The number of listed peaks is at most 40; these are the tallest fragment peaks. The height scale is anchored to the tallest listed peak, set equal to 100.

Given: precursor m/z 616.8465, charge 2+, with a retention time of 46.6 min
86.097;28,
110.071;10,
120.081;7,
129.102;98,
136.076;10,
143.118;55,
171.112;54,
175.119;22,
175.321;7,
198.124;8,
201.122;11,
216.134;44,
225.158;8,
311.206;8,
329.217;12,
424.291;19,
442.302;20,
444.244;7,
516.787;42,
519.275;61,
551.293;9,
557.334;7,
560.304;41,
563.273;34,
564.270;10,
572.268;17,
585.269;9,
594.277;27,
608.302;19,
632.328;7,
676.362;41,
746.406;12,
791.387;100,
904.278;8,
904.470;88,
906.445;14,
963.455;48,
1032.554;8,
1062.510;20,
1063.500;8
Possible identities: {"ISKLDLSETAR": "near certain, 99%"}
Modifications: none
Molecular formula: C52H93N15O19
Calculated mass: 1231.6772 Da
Error: +1.0 ppm
Explained intensity: 52%
Species: Bacillus atrophaeus
Observed mass: 1231.678 Da
Order not fixed by the main ion series: S7-A10
Fragment assignments:
86.097	Imm-L/I
175.119	y1+
198.124	internal SK-H2O
201.122	b2+
216.134	internal SK
311.206	b3-H2O+
329.217	b3+
424.291	b4-H2O+
442.302	b4+
444.244	internal SKLD
516.787	y9++
551.293	y10-H2O++
557.334	b5+
560.304	y10++
563.273	y5+
676.362	y6+
791.387	y7+
904.470	y8+
1032.554	y9+

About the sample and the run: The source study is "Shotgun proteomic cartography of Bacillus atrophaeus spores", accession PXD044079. Organism: Bacillus atrophaeus ATCC 9372. Experimental condition: strain: ATCC 9372; material: spores; extract: SDS-PAGE single band, trypsin digest. Proteins were proteolysed with trypsin. The experiment used Q Exactive HF as its mass spectrometer.